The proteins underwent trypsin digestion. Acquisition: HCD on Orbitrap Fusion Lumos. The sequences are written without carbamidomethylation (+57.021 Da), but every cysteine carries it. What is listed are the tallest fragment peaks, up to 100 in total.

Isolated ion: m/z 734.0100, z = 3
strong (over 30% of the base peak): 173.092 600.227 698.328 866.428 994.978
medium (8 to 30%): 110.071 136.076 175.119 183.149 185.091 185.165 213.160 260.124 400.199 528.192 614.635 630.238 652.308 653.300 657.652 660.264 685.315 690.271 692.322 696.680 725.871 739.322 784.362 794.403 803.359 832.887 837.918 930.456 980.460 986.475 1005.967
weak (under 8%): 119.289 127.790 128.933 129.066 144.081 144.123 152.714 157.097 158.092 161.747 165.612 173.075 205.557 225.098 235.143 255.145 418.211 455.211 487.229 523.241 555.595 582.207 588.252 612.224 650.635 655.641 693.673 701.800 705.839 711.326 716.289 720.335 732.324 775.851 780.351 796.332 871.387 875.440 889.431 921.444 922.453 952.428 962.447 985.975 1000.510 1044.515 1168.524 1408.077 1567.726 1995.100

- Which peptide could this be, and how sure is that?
  VYHSHDGLAPHSHEPIYSPG [firm]

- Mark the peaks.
  173.092 y2, 784.362 b14 2+, 980.460 b9, 136.076 imm. Y, 260.124 y3, 400.199 b3, 110.071 imm. H, 986.475 y9, 739.322 b6, 832.887 b15 2+, 487.229 b4, 455.211 b8 2+, 889.431 b16 2+, 796.332 b7, 711.326 a6, 1567.726 b14, 962.447 b9-H2O, 588.252 internal PHSHE, 235.143 a2

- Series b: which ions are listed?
  b3, b4, b6, b7, b8, b9, b14, b15 and b16.

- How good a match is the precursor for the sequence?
  Computed m/z 734.0117, giving -2.4 ppm error.